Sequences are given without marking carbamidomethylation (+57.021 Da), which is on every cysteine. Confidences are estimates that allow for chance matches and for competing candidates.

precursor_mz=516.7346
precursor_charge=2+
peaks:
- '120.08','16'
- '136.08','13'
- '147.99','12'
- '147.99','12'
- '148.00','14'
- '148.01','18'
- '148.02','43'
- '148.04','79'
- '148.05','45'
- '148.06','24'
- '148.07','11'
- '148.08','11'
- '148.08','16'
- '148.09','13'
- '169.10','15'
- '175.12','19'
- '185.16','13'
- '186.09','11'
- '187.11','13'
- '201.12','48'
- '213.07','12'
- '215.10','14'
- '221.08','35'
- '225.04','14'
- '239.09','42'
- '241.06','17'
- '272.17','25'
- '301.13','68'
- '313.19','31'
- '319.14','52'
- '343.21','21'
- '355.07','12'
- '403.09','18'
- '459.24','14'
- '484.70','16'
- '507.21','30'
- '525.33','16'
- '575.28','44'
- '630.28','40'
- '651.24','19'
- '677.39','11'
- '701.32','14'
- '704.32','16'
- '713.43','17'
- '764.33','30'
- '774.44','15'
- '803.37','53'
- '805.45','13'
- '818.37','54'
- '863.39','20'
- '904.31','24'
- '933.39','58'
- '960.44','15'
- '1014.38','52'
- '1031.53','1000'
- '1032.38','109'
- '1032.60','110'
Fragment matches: immonium F at 120.08, a2 at 187.11, b2 at 215.10, y2 at 313.19, y4 at 575.28, y5 at 704.32, y6 at 818.37, y7 at 933.39
Peptide: VDNEFDQR(+10.01)
Match probability: 85%
Runners-up: anything else (confidence 15%)
PTMs: a heavy SILAC label on R8; Molecular formula: C36[13C]6H63N9[15N]4O17; Theoretical neutral mass: 1031.4548 Da; Mass error: -0.1 ppm; Matched intensity: 9%; Bond coverage: 5 of 7; Protein match: Cytoplasmic dynein 1 heavy chain 1 (DYNC1H1, Q14204); Protein positions: 4256-4263; Observed mass: 1031.455 Da; Order not fixed by the main ion series: F5-D6, Q7-R8

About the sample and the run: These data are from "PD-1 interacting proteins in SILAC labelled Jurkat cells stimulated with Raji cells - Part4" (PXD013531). The sample was sourced from Homo sapiens. Sample conditions: strain: Jurkat T cells with heavy-labelled Raji B cells; material: PD-1-OST affinity-purified complexes from cell lysate; extract: Strep-Tactin affinity purification. The peptides result from digestion with trypsin. Source instrument: Orbitrap Fusion Lumos. Peaks come from MaxQuant's processed lists, in which most multiply charged fragments are given as 1+.